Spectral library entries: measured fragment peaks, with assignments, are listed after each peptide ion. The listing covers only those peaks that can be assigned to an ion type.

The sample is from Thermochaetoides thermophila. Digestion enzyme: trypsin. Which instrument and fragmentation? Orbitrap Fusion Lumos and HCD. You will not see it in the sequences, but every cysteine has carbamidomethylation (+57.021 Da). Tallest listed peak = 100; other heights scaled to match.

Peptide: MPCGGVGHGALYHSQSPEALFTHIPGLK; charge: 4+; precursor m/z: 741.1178
201.106	10	a2
229.100	5	b2
230.095	5	internal-PC-CO
258.091	6	internal-PC
260.196	7	y2
268.165	8	internal-IPG
275.081	5	internal-CGG
298.139	8	internal-PEA
317.218	5	y3
332.711	8	y6++
352.199	4	internal-THI
383.234	15	y7++
386.182	5	internal-FTH
389.130	10	b3
414.271	100	y4
427.174	6	b9++
456.769	10	y8++
462.695	5	b10++
499.264	5	internal-LFTH
519.235	5	b11++
527.355	12	y5
548.829	5	y10++
587.984	5	y16+++
602.241	6	b6
622.606	8	b18+++
646.285	10	b19+++
661.878	12	y12++
664.414	15	y6
669.296	5	b13++
684.094	5	y26++++
684.343	8	y26++++ isotope
705.392	6	y13++
708.357	22	y27++++
708.608	37	y27++++ isotope
765.461	24	y7
767.838	6	b15-H2O++
776.839	5	b15++
811.350	7	b16-H2O++
812.368	5	b23+++
812.938	5	y15++
813.437	6	y15++ isotope
820.359	18	b16++
858.444	13	y25+++
881.464	8	y16++
911.788	15	y26+++
912.530	22	y8
933.407	13	b18++
944.142	7	y27+++
968.924	28	b19++
1025.466	13	b20++
1025.614	10	y9
1037.467	4	b11
1096.654	5	y10
1140.515	5	b22-H2O++
1149.521	6	b22++
1200.529	7	b12
1322.745	14	y12
1409.780	9	y13
P(correct): 0.99